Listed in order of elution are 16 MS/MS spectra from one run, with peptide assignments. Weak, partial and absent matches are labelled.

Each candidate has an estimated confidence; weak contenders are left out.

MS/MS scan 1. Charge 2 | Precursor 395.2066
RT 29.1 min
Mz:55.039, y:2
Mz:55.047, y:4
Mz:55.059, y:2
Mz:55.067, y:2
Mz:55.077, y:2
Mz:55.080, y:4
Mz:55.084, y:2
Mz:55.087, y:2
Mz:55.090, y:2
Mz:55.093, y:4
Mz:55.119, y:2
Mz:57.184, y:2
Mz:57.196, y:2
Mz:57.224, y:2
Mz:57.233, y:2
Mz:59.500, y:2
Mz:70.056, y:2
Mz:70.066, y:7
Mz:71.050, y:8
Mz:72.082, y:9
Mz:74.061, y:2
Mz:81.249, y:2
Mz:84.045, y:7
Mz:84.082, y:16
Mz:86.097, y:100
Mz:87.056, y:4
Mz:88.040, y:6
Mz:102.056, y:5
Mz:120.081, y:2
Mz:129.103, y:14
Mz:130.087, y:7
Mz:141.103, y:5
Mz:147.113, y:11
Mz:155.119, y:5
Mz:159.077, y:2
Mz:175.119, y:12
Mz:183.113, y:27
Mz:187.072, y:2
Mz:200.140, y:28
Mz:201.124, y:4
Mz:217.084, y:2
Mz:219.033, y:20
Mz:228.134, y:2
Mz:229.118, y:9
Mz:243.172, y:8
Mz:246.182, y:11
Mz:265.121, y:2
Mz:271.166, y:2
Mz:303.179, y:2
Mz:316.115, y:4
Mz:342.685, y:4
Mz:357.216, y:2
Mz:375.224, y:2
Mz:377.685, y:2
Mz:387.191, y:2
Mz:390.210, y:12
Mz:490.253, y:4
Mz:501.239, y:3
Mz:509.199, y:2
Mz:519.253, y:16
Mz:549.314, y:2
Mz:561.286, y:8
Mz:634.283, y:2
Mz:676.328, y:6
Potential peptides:
- DLADVEK (prob. 45%)
Explained peaks:
mz,ion
72.082,V immonium
84.045,E-H2O immonium
84.082,K-NH3 immonium
86.097,L/I immonium
88.040,a1
102.056,E immonium
129.103,y1-H2O
130.087,y1-NH3
147.113,y1
201.124,a2
229.118,b2
357.216,y3-H2O
375.224,y3
490.253,y4
561.286,y5

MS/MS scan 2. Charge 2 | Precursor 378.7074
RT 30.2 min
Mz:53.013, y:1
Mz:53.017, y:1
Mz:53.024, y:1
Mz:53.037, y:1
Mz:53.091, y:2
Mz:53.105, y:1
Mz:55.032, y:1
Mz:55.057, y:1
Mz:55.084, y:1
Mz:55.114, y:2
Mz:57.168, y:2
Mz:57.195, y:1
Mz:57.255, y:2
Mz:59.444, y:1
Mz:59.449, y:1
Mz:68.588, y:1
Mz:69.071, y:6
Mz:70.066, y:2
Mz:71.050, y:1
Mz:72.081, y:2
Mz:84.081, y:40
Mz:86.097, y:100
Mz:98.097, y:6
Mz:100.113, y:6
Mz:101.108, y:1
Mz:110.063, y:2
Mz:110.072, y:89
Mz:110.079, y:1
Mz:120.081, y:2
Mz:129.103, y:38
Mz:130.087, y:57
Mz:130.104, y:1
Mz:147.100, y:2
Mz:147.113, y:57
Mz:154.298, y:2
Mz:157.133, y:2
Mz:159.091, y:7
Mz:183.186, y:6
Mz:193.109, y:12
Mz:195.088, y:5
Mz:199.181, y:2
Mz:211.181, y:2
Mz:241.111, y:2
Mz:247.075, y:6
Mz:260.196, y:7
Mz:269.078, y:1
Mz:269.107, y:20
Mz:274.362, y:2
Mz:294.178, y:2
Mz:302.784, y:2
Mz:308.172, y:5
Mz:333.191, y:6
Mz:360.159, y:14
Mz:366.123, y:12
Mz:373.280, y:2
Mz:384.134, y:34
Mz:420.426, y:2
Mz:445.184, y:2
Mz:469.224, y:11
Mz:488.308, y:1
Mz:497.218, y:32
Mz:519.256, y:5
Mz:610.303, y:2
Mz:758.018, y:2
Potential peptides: unassigned

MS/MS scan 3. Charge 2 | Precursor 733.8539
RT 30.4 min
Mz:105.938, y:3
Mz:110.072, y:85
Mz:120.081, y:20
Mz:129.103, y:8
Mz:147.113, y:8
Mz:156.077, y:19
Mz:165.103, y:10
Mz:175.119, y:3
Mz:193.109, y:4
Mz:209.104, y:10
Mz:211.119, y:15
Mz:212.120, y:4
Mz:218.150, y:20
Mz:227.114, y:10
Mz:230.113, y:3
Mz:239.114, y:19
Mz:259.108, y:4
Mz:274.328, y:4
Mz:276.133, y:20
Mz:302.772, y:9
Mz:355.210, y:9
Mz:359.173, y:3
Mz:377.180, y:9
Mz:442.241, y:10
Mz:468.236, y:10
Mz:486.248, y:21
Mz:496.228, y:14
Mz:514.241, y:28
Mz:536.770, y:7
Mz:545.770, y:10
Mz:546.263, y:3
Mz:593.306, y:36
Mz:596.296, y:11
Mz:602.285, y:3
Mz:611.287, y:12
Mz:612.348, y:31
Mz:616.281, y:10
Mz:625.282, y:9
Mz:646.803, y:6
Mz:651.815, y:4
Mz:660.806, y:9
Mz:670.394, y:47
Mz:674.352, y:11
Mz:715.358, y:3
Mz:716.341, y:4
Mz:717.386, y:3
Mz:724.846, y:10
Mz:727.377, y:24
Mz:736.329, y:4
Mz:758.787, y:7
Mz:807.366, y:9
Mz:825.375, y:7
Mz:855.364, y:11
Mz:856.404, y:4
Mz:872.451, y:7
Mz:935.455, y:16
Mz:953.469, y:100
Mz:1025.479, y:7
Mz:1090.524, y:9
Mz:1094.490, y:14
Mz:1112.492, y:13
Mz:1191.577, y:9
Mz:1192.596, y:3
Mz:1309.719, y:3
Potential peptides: no reliable match

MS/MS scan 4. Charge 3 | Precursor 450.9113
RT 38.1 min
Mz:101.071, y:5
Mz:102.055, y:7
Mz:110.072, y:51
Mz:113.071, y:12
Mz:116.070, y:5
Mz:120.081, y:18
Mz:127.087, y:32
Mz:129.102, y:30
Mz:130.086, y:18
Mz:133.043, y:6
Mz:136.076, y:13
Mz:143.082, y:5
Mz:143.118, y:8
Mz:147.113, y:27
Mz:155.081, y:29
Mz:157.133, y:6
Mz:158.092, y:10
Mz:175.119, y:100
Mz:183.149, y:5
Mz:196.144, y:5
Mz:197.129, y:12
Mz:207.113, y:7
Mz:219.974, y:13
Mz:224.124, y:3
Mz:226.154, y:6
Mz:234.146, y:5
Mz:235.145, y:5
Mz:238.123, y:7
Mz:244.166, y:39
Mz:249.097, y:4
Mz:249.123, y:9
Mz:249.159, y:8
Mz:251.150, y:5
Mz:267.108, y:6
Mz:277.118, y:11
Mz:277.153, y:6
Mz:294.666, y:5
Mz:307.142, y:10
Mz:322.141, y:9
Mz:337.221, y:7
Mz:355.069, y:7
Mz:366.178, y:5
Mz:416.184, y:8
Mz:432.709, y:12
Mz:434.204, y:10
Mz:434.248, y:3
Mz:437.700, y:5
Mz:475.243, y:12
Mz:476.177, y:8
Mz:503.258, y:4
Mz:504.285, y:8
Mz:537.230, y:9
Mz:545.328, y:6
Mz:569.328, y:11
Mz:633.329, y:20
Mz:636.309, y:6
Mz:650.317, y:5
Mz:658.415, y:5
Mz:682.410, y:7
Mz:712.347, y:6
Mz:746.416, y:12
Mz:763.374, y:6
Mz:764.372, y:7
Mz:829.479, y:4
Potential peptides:
- HLSHLLLTEC(+57.02)K (prob. 95%)
Explained peaks:
mz,ion
102.055,E immonium
110.072,H immonium
129.102,y1-H2O
130.086,y1-NH3
133.043,C(cam) immonium
147.113,y1
238.123,b4++
251.150,b2
294.666,b5++
307.142,y2
475.243,b4
537.230,y4
650.317,y5

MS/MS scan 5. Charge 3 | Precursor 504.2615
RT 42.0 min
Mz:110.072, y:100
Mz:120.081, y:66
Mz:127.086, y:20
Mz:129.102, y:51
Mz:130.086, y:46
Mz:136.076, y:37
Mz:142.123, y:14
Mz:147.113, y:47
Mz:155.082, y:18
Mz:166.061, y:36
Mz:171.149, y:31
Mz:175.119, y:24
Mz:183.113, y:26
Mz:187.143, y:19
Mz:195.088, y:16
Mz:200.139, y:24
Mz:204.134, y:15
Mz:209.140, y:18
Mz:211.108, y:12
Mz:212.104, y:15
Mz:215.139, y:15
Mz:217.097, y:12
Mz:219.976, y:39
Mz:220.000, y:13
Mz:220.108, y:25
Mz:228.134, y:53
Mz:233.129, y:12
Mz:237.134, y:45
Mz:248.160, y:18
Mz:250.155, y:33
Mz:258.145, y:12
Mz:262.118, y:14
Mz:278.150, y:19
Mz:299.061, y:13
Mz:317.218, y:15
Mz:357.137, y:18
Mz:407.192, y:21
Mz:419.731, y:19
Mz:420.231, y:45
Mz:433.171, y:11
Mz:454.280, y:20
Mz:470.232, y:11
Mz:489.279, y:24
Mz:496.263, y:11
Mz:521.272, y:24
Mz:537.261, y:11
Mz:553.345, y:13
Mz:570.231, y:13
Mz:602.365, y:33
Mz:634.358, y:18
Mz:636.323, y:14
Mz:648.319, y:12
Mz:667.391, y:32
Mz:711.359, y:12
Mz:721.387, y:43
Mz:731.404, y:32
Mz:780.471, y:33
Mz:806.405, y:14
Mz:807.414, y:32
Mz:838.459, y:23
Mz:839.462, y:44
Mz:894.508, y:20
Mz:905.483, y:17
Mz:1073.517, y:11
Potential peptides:
- NPLPDKEAIEQEK (prob. 40%)
Explained peaks:
mz,ion
129.102,y1-H2O
130.086,y1-NH3
147.113,y1
212.104,b2
258.145,y2-H2O
537.261,b5

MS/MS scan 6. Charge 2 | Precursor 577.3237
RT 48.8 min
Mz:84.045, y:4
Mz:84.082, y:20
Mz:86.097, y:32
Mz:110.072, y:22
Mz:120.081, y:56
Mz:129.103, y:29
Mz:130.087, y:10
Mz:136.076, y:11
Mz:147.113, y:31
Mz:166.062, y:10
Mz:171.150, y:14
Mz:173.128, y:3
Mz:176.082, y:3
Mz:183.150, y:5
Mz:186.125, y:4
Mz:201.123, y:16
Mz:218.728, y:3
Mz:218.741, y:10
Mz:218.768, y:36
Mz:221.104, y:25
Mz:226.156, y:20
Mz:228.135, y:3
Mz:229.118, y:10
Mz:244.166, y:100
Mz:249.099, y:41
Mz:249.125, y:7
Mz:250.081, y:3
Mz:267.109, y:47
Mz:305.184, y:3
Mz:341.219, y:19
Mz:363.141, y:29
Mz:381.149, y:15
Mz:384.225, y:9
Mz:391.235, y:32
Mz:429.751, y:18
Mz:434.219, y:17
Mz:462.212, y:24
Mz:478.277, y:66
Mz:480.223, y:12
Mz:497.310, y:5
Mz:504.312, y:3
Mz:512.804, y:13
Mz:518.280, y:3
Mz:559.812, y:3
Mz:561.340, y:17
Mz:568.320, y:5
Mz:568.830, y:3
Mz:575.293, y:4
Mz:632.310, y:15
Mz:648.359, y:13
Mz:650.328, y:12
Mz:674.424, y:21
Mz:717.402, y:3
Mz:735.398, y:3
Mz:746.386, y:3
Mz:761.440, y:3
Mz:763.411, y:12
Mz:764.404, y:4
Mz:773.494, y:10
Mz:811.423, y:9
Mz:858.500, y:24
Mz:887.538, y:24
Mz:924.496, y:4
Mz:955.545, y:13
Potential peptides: no confident match

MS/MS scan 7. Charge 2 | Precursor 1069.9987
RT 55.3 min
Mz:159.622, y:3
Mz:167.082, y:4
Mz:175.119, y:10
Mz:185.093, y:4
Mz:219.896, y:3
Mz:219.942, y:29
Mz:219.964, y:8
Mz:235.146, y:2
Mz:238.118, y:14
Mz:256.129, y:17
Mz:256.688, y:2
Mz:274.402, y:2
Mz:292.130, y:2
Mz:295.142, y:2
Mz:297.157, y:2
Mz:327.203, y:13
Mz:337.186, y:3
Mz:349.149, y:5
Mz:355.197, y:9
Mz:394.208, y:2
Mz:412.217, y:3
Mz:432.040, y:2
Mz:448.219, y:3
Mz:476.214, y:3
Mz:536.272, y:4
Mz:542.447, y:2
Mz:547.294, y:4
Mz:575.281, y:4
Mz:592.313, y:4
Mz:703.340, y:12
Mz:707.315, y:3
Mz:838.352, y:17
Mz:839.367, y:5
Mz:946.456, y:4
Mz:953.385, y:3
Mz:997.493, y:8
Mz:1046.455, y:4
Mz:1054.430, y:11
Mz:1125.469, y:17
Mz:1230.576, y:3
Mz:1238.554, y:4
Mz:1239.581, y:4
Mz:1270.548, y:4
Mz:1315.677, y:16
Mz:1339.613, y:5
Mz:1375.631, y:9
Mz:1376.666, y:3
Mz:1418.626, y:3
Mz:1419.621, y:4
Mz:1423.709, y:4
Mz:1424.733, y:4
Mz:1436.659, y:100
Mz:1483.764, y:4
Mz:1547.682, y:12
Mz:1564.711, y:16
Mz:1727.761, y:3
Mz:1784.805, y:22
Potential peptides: not identified

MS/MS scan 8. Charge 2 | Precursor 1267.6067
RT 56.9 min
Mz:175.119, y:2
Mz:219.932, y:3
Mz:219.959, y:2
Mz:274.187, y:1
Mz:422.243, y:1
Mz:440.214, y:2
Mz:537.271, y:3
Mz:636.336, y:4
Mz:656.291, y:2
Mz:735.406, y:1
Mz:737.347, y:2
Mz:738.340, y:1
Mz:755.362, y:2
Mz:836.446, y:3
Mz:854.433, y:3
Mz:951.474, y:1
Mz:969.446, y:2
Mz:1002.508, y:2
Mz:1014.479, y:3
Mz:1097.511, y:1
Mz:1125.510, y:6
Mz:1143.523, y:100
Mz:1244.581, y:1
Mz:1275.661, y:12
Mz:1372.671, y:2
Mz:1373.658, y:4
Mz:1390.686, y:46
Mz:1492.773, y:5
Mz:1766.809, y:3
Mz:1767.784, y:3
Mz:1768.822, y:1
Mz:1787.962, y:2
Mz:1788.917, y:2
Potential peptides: unidentified

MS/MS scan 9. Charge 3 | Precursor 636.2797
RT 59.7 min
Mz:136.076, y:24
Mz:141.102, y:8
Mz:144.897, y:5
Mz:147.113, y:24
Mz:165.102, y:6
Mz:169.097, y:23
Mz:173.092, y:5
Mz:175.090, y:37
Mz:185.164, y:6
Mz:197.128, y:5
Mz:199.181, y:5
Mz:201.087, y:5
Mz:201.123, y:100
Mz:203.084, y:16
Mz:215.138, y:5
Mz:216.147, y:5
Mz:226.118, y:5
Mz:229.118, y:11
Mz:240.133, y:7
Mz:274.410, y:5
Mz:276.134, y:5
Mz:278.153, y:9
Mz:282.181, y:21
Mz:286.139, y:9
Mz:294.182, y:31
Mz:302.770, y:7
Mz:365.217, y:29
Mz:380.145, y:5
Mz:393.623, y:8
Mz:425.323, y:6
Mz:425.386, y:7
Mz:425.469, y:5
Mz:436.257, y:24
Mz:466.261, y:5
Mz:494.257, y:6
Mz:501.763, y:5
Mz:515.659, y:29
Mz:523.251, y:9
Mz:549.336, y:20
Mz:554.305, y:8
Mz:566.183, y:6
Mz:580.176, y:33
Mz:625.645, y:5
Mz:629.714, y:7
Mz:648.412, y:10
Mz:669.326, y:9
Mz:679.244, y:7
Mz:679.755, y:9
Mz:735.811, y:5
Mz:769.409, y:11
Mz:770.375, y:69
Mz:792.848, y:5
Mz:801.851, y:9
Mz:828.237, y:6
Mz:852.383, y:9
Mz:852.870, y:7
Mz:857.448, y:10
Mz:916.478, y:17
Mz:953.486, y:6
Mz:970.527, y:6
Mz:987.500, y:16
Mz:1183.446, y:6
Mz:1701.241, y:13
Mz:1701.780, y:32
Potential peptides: no reliable match

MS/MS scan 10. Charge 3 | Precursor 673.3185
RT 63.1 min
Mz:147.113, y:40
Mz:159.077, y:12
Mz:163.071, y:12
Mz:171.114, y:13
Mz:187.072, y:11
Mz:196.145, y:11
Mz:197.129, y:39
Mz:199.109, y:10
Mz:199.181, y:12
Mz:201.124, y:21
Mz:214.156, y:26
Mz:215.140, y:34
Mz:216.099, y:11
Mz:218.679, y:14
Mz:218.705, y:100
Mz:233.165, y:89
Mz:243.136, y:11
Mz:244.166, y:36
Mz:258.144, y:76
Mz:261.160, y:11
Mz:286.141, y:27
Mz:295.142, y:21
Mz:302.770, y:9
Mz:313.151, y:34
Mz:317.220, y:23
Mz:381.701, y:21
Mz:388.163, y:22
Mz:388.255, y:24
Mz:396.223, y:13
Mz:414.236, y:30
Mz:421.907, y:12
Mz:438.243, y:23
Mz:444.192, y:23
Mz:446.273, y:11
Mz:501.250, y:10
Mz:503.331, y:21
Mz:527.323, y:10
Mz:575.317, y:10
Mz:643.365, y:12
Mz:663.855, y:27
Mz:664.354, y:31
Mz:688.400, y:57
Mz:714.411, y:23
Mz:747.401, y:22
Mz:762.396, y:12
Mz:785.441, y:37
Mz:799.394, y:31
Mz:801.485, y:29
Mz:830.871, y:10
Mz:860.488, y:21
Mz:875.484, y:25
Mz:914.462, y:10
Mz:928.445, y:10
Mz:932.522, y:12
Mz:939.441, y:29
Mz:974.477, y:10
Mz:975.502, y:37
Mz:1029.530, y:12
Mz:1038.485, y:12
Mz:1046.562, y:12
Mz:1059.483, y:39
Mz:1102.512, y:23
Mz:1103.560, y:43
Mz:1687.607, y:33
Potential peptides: no confident match

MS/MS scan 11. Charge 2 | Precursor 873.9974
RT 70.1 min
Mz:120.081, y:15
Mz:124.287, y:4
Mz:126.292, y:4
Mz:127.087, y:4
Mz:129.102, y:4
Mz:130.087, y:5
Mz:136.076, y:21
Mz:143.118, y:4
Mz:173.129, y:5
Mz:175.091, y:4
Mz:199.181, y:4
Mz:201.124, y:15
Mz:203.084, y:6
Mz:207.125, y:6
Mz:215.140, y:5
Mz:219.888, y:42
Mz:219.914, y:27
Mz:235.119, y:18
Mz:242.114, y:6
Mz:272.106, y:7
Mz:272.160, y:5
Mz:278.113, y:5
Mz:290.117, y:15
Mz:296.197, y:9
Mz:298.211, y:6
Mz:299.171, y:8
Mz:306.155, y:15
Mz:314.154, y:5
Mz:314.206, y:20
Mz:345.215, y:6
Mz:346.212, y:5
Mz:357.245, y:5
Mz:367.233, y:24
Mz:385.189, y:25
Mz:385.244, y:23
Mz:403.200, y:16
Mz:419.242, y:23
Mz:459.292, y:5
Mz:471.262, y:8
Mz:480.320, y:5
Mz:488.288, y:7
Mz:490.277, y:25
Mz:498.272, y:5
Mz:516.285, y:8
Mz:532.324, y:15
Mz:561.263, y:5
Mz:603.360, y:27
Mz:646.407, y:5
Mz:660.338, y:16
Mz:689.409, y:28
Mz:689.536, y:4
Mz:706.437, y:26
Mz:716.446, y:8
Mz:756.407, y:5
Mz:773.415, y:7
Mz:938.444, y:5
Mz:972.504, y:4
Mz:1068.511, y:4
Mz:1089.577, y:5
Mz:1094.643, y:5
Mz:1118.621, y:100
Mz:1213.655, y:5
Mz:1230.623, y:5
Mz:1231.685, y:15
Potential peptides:
- AMSLLIPTNTFVIQAK (prob. 90%)
Explained peaks:
mz,ion
120.081,F immonium
129.102,y1-H2O
130.087,y1-NH3
175.091,a2
201.124,y2-NH3
203.084,b2
272.106,b3-H2O
290.117,b3
296.197,internal-SLL-H2O
314.206,internal-SLL
346.212,y3
385.189,b4-H2O
403.200,b4
459.292,y4
488.288,a5
498.272,b5-H2O
516.285,b5
561.263,internal-PTNTF
660.338,internal-PTNTFV
1118.621,y10

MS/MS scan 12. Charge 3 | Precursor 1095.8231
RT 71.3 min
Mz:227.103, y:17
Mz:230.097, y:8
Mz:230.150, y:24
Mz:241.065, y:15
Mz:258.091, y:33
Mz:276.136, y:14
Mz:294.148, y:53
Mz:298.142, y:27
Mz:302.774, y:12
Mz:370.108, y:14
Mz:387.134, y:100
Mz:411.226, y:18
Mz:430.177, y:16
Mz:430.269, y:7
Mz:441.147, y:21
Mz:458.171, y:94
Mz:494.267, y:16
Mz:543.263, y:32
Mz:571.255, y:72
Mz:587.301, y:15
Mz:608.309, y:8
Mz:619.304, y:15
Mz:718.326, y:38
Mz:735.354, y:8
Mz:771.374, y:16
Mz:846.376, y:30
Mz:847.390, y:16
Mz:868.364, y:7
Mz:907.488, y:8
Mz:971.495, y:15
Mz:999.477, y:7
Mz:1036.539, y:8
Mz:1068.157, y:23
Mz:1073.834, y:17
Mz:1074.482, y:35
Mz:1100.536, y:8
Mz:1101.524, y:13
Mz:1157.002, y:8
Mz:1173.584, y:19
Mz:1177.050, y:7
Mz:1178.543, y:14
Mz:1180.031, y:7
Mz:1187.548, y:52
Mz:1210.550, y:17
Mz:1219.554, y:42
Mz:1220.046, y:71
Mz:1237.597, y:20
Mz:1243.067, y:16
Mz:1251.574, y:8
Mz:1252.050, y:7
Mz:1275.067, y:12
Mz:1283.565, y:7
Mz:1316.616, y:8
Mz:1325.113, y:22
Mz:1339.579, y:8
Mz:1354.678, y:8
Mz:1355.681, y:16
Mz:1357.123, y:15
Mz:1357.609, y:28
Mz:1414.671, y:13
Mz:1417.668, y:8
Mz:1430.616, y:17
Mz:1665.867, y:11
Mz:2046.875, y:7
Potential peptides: no peptide assigned

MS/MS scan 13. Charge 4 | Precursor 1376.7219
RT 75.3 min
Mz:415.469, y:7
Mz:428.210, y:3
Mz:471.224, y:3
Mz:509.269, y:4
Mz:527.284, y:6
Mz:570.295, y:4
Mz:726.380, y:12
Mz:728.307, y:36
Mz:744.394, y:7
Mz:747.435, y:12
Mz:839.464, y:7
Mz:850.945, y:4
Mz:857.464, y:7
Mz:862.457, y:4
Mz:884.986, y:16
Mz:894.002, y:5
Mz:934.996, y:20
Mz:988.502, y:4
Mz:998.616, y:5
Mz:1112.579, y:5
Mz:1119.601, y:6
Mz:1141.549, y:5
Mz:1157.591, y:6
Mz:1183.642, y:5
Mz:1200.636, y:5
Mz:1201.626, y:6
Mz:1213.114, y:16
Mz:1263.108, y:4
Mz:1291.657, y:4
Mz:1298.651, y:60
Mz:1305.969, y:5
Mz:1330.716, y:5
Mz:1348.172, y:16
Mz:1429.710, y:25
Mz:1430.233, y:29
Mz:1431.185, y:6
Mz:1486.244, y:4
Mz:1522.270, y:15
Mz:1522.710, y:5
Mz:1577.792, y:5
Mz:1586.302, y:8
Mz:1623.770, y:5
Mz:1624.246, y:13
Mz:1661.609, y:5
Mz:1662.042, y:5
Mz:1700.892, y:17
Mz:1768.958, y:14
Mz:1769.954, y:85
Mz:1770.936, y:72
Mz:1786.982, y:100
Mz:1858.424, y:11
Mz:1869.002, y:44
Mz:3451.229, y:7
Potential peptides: unknown

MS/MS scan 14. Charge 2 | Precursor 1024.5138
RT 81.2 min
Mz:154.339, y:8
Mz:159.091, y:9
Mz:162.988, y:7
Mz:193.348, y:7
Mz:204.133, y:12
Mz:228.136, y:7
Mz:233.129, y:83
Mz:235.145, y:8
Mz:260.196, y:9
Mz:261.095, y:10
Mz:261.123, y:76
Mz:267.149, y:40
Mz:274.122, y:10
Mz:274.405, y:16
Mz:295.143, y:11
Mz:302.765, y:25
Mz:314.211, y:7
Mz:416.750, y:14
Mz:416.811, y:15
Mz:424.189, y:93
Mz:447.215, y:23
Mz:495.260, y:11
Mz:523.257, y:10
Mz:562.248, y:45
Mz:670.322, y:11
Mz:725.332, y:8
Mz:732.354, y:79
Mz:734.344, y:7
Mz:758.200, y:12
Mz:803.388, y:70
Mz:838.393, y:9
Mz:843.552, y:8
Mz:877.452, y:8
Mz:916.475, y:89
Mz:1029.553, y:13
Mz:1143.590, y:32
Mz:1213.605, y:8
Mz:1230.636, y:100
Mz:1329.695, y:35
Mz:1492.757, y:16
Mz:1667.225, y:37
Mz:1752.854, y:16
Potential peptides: unassigned

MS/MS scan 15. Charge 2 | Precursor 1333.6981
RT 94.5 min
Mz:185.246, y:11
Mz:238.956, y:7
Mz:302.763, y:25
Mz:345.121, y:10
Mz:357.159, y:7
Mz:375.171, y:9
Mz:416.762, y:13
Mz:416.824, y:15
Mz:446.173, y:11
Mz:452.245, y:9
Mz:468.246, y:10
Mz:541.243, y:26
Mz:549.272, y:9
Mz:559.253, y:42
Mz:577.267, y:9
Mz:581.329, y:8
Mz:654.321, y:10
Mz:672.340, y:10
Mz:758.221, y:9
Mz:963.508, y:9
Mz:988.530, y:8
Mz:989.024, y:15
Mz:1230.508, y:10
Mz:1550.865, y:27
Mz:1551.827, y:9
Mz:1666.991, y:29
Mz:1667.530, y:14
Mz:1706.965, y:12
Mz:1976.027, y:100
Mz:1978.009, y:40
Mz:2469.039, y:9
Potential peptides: no peptide assigned

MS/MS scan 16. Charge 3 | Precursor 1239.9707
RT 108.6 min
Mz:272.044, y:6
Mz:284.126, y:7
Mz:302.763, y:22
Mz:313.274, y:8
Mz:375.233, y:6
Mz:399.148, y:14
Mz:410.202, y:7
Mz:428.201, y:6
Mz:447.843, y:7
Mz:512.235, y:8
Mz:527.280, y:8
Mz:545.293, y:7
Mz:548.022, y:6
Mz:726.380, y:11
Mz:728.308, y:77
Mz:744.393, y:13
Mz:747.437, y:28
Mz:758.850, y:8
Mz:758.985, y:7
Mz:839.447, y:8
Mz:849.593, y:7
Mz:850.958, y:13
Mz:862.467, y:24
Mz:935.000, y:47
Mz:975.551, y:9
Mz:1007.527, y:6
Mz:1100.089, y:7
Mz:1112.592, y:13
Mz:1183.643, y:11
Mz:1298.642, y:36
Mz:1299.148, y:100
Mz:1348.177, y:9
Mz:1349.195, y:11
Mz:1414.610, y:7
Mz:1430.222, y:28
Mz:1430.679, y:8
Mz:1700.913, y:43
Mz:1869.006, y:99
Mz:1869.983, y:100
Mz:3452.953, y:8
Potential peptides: no peptide assigned

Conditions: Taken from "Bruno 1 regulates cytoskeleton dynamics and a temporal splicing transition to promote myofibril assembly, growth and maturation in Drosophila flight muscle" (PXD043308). Sample: Drosophila melanogaster. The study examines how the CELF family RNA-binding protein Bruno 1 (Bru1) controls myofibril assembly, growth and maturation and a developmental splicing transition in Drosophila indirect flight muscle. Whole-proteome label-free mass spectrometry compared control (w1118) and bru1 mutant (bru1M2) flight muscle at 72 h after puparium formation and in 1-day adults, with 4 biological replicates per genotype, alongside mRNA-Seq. Recorded for this sample: material: flight muscle. The protease here was trypsin. Acquisition: HCD on Q Exactive HF.